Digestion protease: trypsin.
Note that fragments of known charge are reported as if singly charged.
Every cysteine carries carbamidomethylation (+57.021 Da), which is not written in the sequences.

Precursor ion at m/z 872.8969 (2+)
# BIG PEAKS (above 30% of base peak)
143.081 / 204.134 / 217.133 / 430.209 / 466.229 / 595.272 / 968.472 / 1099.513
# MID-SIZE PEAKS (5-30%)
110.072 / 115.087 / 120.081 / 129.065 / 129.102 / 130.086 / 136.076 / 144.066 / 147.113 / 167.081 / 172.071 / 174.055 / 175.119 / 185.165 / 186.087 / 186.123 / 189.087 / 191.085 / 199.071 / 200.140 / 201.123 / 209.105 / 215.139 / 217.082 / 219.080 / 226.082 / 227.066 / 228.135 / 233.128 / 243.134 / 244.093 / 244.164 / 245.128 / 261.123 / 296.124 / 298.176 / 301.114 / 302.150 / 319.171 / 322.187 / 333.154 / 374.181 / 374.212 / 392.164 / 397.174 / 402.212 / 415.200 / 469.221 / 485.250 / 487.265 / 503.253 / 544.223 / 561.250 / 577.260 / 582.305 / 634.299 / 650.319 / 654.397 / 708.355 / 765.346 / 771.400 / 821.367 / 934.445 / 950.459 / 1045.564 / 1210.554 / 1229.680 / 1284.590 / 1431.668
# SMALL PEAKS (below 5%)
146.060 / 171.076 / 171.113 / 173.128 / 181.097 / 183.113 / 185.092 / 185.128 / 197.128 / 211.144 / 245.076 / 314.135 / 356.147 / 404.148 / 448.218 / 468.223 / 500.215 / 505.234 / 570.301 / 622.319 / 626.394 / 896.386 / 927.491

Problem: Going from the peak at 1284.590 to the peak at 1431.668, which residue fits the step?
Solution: Gap 147.078: phenylalanine (F), residue mass 147.068.

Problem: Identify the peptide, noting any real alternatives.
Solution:
1. N(+0.98)TPFGQMPYIEFDGK (very strong, 99%)

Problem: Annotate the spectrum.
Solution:
* 120.081 = imm F
* 129.102 = y1-H2O
* 130.086 = y1-NH3
* 136.076 = imm Y
* 147.113 = y1
* 186.123 = y2-H2O
* 189.087 = a2
* 199.071 = b2-H2O
* 204.134 = y2
* 217.082 = b2
* 296.124 = b3-H2O
* 302.150 = PFG internal
* 314.135 = b3
* 333.154 = FGQ internal
* 392.164 = MPY internal
* 430.209 = PFGQ internal
* 448.218 = y4-H2O
* 466.229 = y4
* 500.215 = b5-H2O
* 503.253 = PYIE internal
* 561.250 = PFGQM internal
* 577.260 = y5-H2O
* 595.272 = y5
* 650.319 = PYIEF internal
* 708.355 = y6
* 765.346 = PYIEFD internal
* 950.459 = y8-H2O
* 968.472 = y8
* 1099.513 = y9
* 1210.554 = y10-NH3
* 1284.590 = y11
* 1431.668 = y12

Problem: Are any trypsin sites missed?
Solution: The peptide contains none.

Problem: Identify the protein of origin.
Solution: glutathione transferase (LOC118271633, A0A9R0DLW5, Spodoptera frugiperda), residues 45 to 59; number of other genes with the same peptide: 2.

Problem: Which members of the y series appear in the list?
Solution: y1, y2, y4, y5, y6, y8, y9, y11 and y12.